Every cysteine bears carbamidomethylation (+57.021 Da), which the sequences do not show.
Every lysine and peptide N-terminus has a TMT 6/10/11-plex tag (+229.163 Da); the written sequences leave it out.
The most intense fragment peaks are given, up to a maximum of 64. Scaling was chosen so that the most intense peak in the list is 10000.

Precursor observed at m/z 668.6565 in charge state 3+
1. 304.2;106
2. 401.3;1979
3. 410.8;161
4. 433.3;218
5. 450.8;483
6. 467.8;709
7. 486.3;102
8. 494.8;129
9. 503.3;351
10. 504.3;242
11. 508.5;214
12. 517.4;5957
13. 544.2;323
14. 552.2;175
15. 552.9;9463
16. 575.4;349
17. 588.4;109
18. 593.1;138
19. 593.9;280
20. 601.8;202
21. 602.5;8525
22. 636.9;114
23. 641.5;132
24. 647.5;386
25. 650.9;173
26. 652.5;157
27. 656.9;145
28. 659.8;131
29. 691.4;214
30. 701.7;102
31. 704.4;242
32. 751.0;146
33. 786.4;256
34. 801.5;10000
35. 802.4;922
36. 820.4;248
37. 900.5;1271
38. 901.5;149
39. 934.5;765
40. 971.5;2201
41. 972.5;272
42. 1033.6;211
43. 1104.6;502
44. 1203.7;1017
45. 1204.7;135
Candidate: M[+15.9949]QDAENVAVPEAAEER (confident)
PTMs: oxidation on M1; Monoisotopic mass: 2002.9469 Da; Cleavages seen: 10 of 15; Protein match: Eukaryotic translation initiation factor 3 subunit B (EIF3B, P55884); Location: 1-16; Residues the ladder does not order: M1-A4, E15-R16
Fragment annotation:
1. 304.2;106 = y2
2. 401.3;1979 = y7^2+
3. 410.8;161 = none
4. 433.3;218 = y3
5. 450.8;483 = y8^2+
6. 467.8;709 = b6^2+
7. 486.3;102 = none
8. 494.8;129 = none
9. 503.3;351 = none
10. 504.3;242 = none
11. 508.5;214 = none
12. 517.4;5957 = b7^2+
13. 544.2;323 = none
14. 552.2;175 = none
15. 552.9;9463 = b8^2+
16. 575.4;349 = y5
17. 588.4;109 = none
18. 593.1;138 = none
19. 593.9;280 = none
20. 601.8;202 = none
21. 602.5;8525 = b9^2+
22. 636.9;114 = none
23. 641.5;132 = none
24. 647.5;386 = none
25. 650.9;173 = none
26. 652.5;157 = none
27. 656.9;145 = none
28. 659.8;131 = none
29. 691.4;214 = b4
30. 701.7;102 = none
31. 704.4;242 = y6
32. 751.0;146 = none
33. 786.4;256 = b13^2+
34. 801.5;10000 = y7
35. 802.4;922 = none
36. 820.4;248 = b5
37. 900.5;1271 = y8
38. 901.5;149 = y8 isotope
39. 934.5;765 = b6
40. 971.5;2201 = y9
41. 972.5;272 = y9 isotope
42. 1033.6;211 = b7
43. 1104.6;502 = b8
44. 1203.7;1017 = b9
45. 1204.7;135 = b9 isotope

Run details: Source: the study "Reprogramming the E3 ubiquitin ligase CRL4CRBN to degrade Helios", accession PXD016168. Species: Homo sapiens. Sample conditions: run type: fraction series; strain: Jurkat; material: cells; health: T-cell acute lymphoblastic leukemia cell line; time: 4 hours; tmt channels: vehicle (DMSO) x3, ALV1 1 µM, ALV2 1 µM; fraction: 11. Protease used: trypsin. Precursors were fragmented using CID; instrument: Orbitrap Fusion Lumos. Expect fragment mass errors of up to 0.5 m/z.